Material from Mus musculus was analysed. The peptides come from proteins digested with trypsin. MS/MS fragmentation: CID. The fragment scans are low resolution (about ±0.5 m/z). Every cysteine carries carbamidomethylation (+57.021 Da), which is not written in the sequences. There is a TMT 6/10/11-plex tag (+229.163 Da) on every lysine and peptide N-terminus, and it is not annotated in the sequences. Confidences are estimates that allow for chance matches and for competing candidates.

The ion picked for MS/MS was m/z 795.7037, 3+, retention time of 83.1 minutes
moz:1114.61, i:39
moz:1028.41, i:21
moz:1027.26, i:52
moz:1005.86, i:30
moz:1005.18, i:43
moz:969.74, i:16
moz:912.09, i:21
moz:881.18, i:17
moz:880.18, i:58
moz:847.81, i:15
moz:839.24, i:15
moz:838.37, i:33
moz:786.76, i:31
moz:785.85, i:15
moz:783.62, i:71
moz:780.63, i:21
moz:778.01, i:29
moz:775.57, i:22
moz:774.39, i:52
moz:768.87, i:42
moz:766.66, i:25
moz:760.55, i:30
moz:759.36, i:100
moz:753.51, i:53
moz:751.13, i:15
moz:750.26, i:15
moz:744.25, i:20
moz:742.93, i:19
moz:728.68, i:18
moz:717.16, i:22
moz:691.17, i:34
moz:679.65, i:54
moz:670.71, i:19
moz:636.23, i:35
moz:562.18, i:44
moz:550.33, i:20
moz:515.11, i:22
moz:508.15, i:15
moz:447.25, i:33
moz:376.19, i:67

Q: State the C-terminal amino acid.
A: Lysine (K).

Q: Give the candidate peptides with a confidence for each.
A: EGVTTYFSGDCTM[+15.9949]EDAK (very high, 99%)

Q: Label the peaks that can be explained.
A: y1+ at 376.19 | y2+ at 447.25 | b3+ at 515.11 | y7++ at 550.33 | y3+ at 562.18 | y9++ at 636.23 | y10++ at 679.65 | y4+ at 691.17 | b5+ at 717.16 | y11-H2O++ at 744.25 | y11++ at 753.51 | b12++ at 774.39 | y5+ at 838.37 | y5+ 13C at 839.24 | b13++ at 847.81 | b6+ at 880.18 | b6+ 13C at 881.18 | b14++ at 912.09 | b15++ at 969.74 | b16++ at 1005.18 | b7+ at 1027.26 | b7+ 13C at 1028.41

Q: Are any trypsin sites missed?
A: Missed sites: 0.

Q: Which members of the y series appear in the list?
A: y1, y2, y3, y4, y5, y7, y9, y10 and y11.

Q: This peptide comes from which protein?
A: Dipeptidyl peptidase 3 (Dpp3, Q99KK7), residues 166 to 182 (not unique: other genes encoding it, 1).

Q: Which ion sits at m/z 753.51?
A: m/z 753.51, ion y11++, the last 11 residues (FSGDCTMEDAK), charge 2+.